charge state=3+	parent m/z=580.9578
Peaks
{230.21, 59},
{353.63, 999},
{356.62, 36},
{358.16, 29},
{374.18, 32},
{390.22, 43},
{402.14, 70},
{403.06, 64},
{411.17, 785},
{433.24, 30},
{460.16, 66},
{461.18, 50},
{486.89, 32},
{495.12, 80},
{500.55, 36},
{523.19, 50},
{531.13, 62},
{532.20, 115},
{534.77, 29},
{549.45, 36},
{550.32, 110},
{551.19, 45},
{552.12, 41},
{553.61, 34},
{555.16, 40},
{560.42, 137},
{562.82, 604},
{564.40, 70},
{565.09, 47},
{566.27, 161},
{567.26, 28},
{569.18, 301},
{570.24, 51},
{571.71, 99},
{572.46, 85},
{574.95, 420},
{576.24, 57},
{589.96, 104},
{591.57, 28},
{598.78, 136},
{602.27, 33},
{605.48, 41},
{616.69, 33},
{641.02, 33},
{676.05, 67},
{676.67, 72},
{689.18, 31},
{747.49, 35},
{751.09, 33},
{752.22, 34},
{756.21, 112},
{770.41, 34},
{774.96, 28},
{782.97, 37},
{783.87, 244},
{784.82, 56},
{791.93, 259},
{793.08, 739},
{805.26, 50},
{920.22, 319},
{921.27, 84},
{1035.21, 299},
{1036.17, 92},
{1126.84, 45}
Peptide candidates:
1. [TMT6plex]-C[Carbamidomethyl]AETNDDSSK[TMT6plex]R, near certain
Modified residues: a TMT 6/10/11-plex tag on the N-terminus, carbamidomethylation on C1 and a TMT 6/10/11-plex tag on K10
Theoretical neutral mass: 1739.8514 Da
Precursor mass error: +0.1 ppm
Intensity explained: 45%
Protein match: tRNA (guanine(26)-N(2))-dimethyltransferase, mitochondrial (TRM1, P15565)
Neutral mass: 1739.852 Da
Interpreted peaks:
353.63	y4(2+)
411.17	y5(2+)
574.95	parent-H2O(3+)
920.22	b6
1035.21	b7
783.87	b10(2+)
532.20	y2
589.96	b3
1036.17	b7 M+1
921.27	b6 M+1
576.24	y8(2+)
805.26	b5
390.22	b1
602.27	y3-NH3

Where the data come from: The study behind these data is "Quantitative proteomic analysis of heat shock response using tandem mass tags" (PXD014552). Taxon: Saccharomyces cerevisiae. Conditions of this sample: run type: fraction series; method: TMT 2-plex, multinotch SPS-MS3, Orbitrap Fusion; fraction: fraction 11. Fragments were measured at unit resolution, so match them within 0.5 m/z.